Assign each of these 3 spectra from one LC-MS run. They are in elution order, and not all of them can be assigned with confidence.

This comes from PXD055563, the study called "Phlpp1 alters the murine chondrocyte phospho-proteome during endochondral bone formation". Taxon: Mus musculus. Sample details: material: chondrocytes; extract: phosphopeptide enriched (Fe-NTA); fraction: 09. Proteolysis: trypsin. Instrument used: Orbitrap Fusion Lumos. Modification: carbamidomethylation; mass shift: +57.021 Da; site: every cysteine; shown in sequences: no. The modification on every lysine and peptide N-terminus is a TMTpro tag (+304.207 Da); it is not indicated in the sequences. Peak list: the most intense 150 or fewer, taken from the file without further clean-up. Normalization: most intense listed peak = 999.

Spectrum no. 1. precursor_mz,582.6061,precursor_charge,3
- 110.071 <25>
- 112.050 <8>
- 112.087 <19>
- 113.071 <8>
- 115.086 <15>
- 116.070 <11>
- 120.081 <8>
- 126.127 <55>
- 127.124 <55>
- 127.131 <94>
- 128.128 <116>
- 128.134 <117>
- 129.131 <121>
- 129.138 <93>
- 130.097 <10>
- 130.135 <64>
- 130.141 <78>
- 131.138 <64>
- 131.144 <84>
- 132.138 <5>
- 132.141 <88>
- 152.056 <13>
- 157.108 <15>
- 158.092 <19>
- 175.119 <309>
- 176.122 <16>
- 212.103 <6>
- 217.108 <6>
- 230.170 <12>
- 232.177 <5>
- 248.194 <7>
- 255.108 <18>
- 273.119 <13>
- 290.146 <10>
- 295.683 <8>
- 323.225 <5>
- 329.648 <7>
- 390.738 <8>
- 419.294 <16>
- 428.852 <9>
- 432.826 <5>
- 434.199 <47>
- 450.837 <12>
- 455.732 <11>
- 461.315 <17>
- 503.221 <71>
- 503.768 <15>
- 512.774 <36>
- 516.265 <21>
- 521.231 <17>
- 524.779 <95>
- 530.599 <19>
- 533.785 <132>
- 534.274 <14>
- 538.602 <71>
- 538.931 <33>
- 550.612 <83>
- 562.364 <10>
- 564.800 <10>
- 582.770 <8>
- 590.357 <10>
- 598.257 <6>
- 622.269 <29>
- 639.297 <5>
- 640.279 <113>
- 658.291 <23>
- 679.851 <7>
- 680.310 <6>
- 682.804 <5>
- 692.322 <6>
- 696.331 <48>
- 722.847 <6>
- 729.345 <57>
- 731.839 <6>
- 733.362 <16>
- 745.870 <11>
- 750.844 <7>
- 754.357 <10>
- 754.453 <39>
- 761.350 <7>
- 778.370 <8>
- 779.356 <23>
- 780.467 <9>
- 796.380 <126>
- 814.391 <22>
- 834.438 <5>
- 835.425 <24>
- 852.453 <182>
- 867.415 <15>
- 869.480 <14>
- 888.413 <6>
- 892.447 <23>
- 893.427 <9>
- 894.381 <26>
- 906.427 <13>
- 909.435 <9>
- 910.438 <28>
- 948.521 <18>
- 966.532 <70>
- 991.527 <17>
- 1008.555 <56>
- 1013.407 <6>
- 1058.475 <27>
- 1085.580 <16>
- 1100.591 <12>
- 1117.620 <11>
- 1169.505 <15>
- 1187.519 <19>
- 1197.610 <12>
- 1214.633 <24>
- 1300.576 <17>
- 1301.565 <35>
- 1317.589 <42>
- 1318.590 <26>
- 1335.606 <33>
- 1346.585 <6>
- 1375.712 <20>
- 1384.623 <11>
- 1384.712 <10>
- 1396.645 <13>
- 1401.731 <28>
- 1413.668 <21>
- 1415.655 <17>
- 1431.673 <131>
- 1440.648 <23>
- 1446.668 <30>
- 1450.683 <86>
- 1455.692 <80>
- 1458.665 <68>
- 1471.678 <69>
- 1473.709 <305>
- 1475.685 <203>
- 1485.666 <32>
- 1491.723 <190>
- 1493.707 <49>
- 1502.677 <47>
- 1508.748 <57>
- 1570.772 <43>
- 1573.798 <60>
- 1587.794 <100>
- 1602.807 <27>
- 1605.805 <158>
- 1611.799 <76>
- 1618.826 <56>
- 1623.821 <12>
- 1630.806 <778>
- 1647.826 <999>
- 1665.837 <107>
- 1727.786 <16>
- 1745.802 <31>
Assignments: 175.119: y1+, 290.146: y2+, 434.199: y4+, 461.315: b1+, 590.357: b2+, 295.683: b2++, 852.453: b4+, 1008.555: b5+, 157.108: y1-H2O+, 158.092: y1-NH3+, 273.119: y2-NH3+, 503.221: y5-H3PO4+, 640.279: y6-H3PO4+, 796.380: y7-H3PO4+, 1058.475: y9-H3PO4+, 1187.519: y10-H3PO4+, 834.438: b4-H2O+, 835.425: b4-NH3+, 991.527: b5-NH3+, 564.800: b6-NH3++, 1214.633: b7-H3PO4+, 679.851: b9-H3PO4++, 1473.709: b10-H3PO4+, 562.364: a2+, 1745.802: prec+, 110.071: H immonium, 112.087: R-NH3 immonium, 120.081: F immonium, 126.127: tag reporter, 127.124: tag reporter, 127.131: tag reporter, 128.128: tag reporter, 128.134: tag reporter, 129.131: tag reporter, 129.138: tag reporter, 130.135: tag reporter, 130.141: tag reporter, 131.138: tag reporter, 131.144: tag reporter, 132.138: tag reporter, 132.141: tag reporter, 176.122: y1+ isotope
Best hit: REFDRHS[Phospho]GSDR (98%)

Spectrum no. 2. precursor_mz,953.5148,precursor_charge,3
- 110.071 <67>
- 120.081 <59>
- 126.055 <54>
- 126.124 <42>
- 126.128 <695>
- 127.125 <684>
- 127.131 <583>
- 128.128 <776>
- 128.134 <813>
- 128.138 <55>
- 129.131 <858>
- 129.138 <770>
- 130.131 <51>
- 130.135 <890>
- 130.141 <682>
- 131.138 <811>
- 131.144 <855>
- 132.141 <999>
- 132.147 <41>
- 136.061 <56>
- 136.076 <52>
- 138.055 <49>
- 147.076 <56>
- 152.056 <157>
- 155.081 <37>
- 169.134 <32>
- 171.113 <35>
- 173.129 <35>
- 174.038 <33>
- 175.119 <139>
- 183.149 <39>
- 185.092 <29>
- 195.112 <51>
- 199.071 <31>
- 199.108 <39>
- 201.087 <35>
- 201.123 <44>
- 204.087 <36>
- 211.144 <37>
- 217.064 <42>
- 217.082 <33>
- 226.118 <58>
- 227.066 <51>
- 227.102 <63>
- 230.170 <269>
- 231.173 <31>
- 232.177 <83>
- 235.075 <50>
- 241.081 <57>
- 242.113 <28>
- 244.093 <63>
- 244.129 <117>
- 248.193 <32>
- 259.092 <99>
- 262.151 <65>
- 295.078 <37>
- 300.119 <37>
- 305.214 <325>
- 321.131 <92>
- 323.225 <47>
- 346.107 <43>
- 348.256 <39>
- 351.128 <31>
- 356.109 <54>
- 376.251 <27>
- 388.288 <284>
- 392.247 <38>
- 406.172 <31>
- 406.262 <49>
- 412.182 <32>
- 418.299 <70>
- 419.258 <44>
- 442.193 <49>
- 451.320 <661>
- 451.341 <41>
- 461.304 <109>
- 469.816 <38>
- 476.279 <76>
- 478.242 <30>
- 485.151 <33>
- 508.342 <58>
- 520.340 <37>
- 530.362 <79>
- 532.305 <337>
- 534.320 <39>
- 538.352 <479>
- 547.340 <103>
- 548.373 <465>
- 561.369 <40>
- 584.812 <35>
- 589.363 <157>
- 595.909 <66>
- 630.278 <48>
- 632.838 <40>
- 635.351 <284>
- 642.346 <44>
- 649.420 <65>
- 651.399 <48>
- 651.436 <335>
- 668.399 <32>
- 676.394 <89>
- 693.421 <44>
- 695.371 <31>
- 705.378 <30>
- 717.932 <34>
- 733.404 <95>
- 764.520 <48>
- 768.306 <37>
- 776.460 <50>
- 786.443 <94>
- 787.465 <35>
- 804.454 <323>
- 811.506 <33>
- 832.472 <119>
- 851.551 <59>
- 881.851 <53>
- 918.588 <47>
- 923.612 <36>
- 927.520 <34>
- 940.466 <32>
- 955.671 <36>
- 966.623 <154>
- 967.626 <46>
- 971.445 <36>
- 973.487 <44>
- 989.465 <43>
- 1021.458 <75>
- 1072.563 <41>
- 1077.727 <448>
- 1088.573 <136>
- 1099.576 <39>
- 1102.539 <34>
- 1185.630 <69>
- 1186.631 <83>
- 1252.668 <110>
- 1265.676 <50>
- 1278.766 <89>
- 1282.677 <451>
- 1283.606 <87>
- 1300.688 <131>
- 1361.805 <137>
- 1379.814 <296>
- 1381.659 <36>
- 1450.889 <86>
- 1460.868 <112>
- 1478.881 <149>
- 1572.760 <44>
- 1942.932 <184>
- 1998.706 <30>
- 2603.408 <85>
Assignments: 175.119: y1+, 262.151: y2+, 635.351: y5+, 1283.606: y11+, 406.262: b1+, 534.320: b2+, 966.623: b3+, 589.363: b5++, 1278.766: b6+, 1379.814: b7+, 1478.881: b8+, 1088.573: y10-H3PO4+, 1185.630: y11-H3PO4+, 1282.677: y12-H3PO4+, 1361.805: b7-H2O+, 1460.868: b8-H2O+, 1450.889: a8+, 136.076: Y immonium, 305.214: whole tag, 126.124: tag reporter, 126.128: tag reporter, 127.125: tag reporter, 127.131: tag reporter, 128.128: tag reporter, 128.134: tag reporter, 128.138: tag reporter, 129.131: tag reporter, 129.138: tag reporter, 130.131: tag reporter, 130.135: tag reporter, 130.141: tag reporter, 131.138: tag reporter, 131.144: tag reporter, 132.141: tag reporter, 132.147: tag reporter, 967.626: b3+ isotope, 1186.631: y11-H3PO4+ isotope
Best hit: TQKPNTTVPPPLSSS[Phospho]PLYSR (65%); or TQKPNTTVPPPLS[Phospho]SSPLYSR (15%); or TQKPNTTVPPPLSS[Phospho]SPLYSR (15%)
These differ only in where the modification sits.

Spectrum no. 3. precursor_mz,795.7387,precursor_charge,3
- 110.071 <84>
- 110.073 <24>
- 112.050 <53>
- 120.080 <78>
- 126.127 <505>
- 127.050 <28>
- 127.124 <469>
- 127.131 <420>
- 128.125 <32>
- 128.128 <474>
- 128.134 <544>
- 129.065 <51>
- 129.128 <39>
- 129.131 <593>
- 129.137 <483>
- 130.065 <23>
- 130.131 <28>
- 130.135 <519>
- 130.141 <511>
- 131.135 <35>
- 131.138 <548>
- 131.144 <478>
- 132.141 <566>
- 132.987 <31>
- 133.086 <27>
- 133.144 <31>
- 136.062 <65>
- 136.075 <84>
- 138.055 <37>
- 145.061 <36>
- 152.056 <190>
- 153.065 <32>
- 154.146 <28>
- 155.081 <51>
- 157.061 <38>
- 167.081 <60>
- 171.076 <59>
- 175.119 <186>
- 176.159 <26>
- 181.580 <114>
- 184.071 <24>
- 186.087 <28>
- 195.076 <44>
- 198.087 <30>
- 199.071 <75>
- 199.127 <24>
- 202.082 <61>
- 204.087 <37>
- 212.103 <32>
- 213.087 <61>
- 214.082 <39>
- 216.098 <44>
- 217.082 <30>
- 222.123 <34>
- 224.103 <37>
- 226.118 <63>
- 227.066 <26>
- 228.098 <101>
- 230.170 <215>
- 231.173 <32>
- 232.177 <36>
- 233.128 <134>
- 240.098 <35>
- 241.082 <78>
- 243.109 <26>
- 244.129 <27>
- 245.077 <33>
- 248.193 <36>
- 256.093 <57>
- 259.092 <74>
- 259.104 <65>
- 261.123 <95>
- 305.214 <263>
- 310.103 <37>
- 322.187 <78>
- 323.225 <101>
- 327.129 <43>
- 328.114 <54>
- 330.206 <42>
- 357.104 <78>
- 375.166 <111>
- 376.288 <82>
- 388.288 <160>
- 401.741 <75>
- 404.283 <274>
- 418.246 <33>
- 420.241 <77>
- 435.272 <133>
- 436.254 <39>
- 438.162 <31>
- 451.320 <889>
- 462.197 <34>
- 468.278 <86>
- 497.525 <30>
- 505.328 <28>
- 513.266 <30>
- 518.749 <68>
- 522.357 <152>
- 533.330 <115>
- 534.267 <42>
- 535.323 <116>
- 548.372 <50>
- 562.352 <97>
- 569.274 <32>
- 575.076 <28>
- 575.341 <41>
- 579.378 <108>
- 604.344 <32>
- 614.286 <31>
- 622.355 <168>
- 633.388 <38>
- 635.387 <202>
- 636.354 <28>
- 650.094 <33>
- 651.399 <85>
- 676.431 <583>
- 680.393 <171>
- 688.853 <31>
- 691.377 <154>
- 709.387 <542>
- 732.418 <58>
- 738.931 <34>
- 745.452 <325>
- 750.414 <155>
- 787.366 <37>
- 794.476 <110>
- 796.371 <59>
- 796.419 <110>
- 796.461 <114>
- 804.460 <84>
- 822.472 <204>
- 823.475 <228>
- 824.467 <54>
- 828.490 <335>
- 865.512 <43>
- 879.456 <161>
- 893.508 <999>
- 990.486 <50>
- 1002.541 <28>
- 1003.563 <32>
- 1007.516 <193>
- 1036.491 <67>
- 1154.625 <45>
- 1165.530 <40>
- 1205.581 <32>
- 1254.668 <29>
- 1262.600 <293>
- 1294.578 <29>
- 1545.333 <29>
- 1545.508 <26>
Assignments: 451.320: y1+, 579.378: y2+, 676.431: y3+, 404.283: b1+, 535.323: b2+, 622.355: b3+, 709.387: b4+, 822.472: b5+, 893.508: b6+, 562.352: y2-NH3+, 330.206: y3-NH3++, 745.452: y4-H3PO4+, 604.344: b3-H2O+, 691.377: b4-H2O+, 804.460: b5-H2O+, 376.288: a1+, 794.476: a5+, 865.512: a6+, 184.071: int NS-H2O, 202.082: int NS, 226.118: int PQ, 233.128: int PY-CO, 261.123: int PY, 375.166: int PYN, 462.197: int PYNS, 136.075: Y immonium, 305.214: whole tag, 126.127: tag reporter, 127.124: tag reporter, 127.131: tag reporter, 128.125: tag reporter, 128.128: tag reporter, 128.134: tag reporter, 129.128: tag reporter, 129.131: tag reporter, 129.137: tag reporter, 130.131: tag reporter, 130.135: tag reporter, 130.141: tag reporter, 131.135: tag reporter, 131.138: tag reporter, 131.144: tag reporter, 132.141: tag reporter, 133.144: tag reporter
Best hit: VMSSLAPYNSSTS[Phospho]PQK (90%)